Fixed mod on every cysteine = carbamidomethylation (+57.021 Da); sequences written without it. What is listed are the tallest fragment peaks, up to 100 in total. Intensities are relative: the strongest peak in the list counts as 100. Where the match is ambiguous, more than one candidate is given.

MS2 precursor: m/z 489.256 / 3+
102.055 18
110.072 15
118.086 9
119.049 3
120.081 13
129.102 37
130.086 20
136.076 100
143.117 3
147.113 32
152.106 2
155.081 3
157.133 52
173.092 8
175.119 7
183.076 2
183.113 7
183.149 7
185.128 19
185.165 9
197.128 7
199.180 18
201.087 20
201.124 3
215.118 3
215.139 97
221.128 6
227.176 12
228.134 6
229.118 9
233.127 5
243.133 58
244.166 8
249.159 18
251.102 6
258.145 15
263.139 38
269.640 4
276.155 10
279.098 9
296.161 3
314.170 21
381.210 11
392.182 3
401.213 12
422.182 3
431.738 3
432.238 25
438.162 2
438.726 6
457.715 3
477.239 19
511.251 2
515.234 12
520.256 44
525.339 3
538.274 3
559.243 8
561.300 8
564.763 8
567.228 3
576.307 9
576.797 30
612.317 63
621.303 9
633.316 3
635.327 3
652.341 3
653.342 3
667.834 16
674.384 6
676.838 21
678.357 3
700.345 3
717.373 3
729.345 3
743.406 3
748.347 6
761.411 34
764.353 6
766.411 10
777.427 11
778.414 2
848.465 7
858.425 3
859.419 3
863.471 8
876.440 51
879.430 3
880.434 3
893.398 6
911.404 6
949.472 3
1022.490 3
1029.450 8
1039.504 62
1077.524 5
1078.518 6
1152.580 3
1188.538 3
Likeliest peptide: LEALYDSLREEK, probability 0.99
Modified residues: none; Monoisotopic mass: 1464.7460 Da; Matched intensity: 67%; Organism: Nezara viridula; Neutral mass: 1464.746 Da; Order not fixed by the main ion series: R9-E10
Fragment annotation:
m/z 136.08: Y immonium
m/z 215.14: a2+
m/z 612.32: y10++
m/z 1039.50: y8+
m/z 243.13: b2+
m/z 157.13: int(AL-CO)
m/z 876.44: y7+
m/z 520.26: y8++
m/z 129.10: y1-H2O+
m/z 761.41: y6+
m/z 147.11: y1+
m/z 576.80: y9++
m/z 676.84: y11++
m/z 314.17: b3+
m/z 201.09: int(EA)
m/z 130.09: y1-NH3+
m/z 185.13: int(AL)
m/z 102.06: E immonium
m/z 667.83: y11-H2O++
m/z 258.15: y2-H2O+
m/z 381.21: y6++
m/z 276.16: y2+
m/z 279.10: int(YD)
m/z 561.30: y4+
m/z 173.09: int(EA-CO)
m/z 183.11: int(SL-H2O)
m/z 674.38: y5+
m/z 438.73: y7++
m/z 251.10: int(YD-CO)
m/z 201.12: int(SL)
m/z 1152.58: y9+
m/z 392.18: int(LYD)
m/z 296.16: b3-H2O+
m/z 859.42: y7-NH3+
m/z 858.43: y7-H2O+
m/z 743.41: y6-H2O+
m/z 183.08: int(EA-H2O)
m/z 511.25: y8-H2O++

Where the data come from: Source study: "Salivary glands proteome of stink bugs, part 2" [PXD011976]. Taxon: Nezara viridula. Recorded for this sample: material: salivary glands; sex and stage: mature female; extract: soluble protein extract, trypsin digest. The protease here was trypsin. Analysis was carried out on Q Exactive Plus.